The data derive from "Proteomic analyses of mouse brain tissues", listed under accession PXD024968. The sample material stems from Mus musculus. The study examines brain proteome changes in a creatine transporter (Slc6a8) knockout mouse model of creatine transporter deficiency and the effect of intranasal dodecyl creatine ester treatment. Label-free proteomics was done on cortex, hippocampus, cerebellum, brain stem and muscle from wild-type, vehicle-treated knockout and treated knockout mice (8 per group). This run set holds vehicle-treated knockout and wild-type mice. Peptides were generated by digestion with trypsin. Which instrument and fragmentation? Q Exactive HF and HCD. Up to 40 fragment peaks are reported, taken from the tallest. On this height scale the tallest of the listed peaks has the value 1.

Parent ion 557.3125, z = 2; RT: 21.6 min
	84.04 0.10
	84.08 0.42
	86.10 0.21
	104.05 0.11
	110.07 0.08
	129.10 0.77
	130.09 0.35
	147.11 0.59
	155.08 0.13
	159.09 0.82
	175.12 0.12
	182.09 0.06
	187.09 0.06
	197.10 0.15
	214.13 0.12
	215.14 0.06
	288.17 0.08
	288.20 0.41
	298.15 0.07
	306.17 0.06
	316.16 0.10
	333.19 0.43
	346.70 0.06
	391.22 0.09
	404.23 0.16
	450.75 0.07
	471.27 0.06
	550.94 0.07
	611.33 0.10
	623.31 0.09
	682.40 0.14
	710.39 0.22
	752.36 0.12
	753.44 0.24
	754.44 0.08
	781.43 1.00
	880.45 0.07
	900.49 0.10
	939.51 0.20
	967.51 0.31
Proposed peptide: GRPQATVAWK, 99%
Modifications: none
Chemical formula: C50H80N16O13
Explained intensity: 75%
Cleavages seen: 5 of 9
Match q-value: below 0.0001
Protein: Titin (Ttn, A2ASS6)
Location: 27209-27218
Measured neutral mass: 1112.610 Da
Residues the ladder does not order: G1-R2, P3-T6
Identified fragments: 147.11 -> y1, 333.19 -> y2, 404.23 -> y3, 900.49 -> y8, 450.75 -> y8^2, 214.13 -> b2, 611.33 -> b6, 306.17 -> b6^2, 710.39 -> b7, 781.43 -> b8, 391.22 -> b8^2, 967.51 -> b9, 129.10 -> y1-H2O, 130.09 -> y1-NH3, 316.16 -> y2-NH3, 197.10 -> b2-NH3, 346.70 -> b7-H2O^2, 682.40 -> a7, 939.51 -> a9, 84.04 -> Q-NH3 immonium, 84.08 -> K-NH3 immonium, 159.09 -> W immonium